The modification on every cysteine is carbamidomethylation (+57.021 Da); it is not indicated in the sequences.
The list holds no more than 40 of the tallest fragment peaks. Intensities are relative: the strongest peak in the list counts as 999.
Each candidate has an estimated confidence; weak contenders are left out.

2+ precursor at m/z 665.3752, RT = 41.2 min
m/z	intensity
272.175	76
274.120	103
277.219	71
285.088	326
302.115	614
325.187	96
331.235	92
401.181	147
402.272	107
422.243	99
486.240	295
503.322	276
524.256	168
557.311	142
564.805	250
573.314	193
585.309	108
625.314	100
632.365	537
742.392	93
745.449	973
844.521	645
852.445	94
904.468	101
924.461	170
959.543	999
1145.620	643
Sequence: ALWDVLETALAK - 0.99
Molecular formula: C62H100N14O18 | Backbone bonds with an ion: 8 of 11 | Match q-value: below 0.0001 | From protein: Serine/threonine protein kinase (MXAN_6669, Q1CXT7) | Position in protein: 273-284 | Observed mass: 1328.736 Da | Order taken from the database: A1-L2, L10-K12
Assigned peaks: {"331.24": "y3", "402.27": "y4", "503.32": "y5", "632.37": "y6", "745.45": "y7", "844.52": "y8", "959.54": "y9", "1145.62": "y10", "573.31": "y10^2", "486.24": "b4", "585.31": "b5", "564.81": "y10-17^2", "557.31": "a5", "274.12": "internal WD-28", "302.12": "internal WD", "401.18": "internal WDV"}

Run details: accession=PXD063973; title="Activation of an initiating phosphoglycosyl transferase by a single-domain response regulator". Sample species: Myxococcus xanthus DK 1622. Recorded for this sample: strain: DK1622 background; material: cells. The enzyme used for digestion was trypsin. Precursors were fragmented using HCD; instrument: Orbitrap Exploris 480.